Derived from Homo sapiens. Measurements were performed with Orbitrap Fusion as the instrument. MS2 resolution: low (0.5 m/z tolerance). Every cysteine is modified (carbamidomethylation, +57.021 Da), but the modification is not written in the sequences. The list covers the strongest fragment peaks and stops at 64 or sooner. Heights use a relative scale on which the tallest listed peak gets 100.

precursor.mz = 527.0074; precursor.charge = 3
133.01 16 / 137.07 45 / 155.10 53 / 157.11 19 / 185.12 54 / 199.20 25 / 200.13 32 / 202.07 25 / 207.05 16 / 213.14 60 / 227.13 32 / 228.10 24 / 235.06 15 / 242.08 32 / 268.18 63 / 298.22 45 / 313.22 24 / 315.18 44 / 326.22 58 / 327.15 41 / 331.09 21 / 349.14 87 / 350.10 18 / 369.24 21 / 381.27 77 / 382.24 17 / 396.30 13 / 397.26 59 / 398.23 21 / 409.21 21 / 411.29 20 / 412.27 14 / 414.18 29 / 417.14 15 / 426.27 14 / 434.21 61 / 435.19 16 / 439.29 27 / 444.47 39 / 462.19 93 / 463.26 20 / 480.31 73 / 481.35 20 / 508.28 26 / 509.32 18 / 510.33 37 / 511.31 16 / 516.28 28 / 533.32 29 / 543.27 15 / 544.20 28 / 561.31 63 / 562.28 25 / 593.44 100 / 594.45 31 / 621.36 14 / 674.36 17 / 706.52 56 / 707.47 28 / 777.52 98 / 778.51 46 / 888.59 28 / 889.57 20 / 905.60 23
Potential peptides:
  FSNLVLQALLVLLK(+8), probability 0.99
Chemical formula: C70[13C]6H131N15[15N]2O18
Intensity explained: 56%
From protein: Vesicle-fusing ATPase (NSF, P46459)
Taxon: Homo sapiens
Measured neutral mass: 1578.000 Da
Stretches of unproven order: F1-S2
Matched peaks: 137.07 is y1-H2O, 155.10 is y1, 207.05 is a2, 235.06 is b2, 268.18 is y2, 331.09 is b3-H2O, 349.14 is b3, 350.10 is b3 isotope, 381.27 is y3, 382.24 is y3 isotope, 462.19 is b4, 463.26 is b4 isotope, 480.31 is y4, 481.35 is y4 isotope, 510.33 is y9++, 533.32 is a5, 543.27 is b5-H2O, 544.20 is b5-NH3, 561.31 is b5, 562.28 is b5 isotope, 593.44 is y5, 594.45 is y5 isotope, 674.36 is b6, 706.52 is y6, 707.47 is y6 isotope, 777.52 is y7, 778.51 is y7 isotope, 888.59 is y8-NH3, 889.57 is y8-NH3 isotope, 905.60 is y8